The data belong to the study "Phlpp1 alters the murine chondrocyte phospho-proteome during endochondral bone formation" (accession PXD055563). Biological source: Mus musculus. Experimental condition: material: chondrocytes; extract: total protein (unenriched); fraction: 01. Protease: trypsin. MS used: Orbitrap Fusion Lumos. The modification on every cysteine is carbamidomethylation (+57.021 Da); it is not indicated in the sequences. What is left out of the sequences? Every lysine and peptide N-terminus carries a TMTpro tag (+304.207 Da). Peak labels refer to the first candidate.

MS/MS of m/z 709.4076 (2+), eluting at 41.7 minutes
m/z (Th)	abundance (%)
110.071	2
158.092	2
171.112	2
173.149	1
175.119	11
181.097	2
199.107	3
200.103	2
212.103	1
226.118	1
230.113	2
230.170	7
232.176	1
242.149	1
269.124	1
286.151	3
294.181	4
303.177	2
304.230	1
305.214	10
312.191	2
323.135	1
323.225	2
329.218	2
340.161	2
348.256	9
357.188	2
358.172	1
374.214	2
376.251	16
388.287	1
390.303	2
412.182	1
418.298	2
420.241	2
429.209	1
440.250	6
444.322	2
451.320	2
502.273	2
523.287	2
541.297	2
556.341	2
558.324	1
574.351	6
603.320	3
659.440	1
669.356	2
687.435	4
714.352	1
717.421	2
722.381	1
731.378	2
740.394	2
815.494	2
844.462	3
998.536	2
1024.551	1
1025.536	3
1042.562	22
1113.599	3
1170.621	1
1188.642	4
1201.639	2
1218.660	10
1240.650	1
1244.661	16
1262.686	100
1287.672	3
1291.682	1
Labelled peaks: y1 at 175.119, y2 at 303.177, y3 at 374.214, y4 at 502.273, y5 at 603.320, y6 at 731.378, y7 at 844.462, y9 at 1042.562, b1 at 376.251, b3 at 574.351, b4 at 687.435, b5 at 815.494, y1-NH3 at 158.092, y2-NH3 at 286.151, y3-NH3 at 357.188, y6-NH3 at 714.352, y9-H2O at 1024.551, y9-NH3 at 1025.536, b3-H2O at 556.341, a1 at 348.256, a4 at 659.440, int. PTI-H2O at 294.181, int. PTI at 312.191, int. QTQ-H2O at 340.161, int. QTQ at 358.172, int. QTQA at 429.209, int. PTIQ at 440.250, int. PTIQT at 541.297, int. PTIQTQ at 669.356, whole tag at 305.214
Putative peptide: APTIQTQAQR
Posterior probability: 0.99
Formula: C54[13C]7H105N17[15N]2O19
Calculated monoisotopic mass: 1416.8010 Da
Mass error: -0.2 ppm
Share of listed intensity explained: 39%
Cleavages seen: 8 of 9
Neutral mass: 1416.801 Da
Order taken from the database: P2-T3